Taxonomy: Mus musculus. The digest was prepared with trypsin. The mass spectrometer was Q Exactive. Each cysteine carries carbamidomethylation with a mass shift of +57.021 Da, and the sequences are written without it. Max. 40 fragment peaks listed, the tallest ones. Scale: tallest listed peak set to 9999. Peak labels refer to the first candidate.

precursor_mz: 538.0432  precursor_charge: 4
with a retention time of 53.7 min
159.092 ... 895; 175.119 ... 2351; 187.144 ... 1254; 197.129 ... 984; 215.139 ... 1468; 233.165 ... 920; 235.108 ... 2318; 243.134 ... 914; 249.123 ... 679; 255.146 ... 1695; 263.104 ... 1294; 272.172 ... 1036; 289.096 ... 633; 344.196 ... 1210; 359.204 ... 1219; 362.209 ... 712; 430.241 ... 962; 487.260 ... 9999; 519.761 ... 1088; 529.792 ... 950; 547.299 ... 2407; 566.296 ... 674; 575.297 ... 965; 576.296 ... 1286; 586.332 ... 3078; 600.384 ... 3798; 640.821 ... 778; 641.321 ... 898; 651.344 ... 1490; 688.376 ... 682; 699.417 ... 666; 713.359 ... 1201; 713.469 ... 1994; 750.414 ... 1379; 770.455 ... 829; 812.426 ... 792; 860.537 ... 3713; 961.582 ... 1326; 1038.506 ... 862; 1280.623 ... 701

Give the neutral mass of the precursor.
2148.144 Da, found by subtracting 1.00728 from the m/z and multiplying the difference by 4.

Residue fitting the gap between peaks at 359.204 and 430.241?
The residue mass of alanine (A) is 71.037, which matches the gap of 71.037.

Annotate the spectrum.
175.119  y1
272.172  y2
359.204  y3
430.241  y4
487.260  y5
586.332  y6
699.417  y7
770.455  y8
651.344  b6
750.414  b7
1038.506  b9
519.761  b9^2+
576.296  b10^2+
1280.623  b11
640.821  b11^2+
255.146  y2-17
215.139  internal-LE-28
243.134  internal-LE
289.096  internal-CQ
641.321  b11^2+ iso1

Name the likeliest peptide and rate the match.
1) LLHTADVCQLEVALVGASPR | 99%

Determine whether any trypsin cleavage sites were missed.
It has none.

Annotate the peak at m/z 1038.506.
mz=1038.506; ion=b9; description=the first 9 residues (LLHTADVCQ), charge 1+

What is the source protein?
Glycosylated lysosomal membrane protein (Glmp, Q9JHJ3), residues 207 to 226.

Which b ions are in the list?
b6, b7, b9, b10 and b11.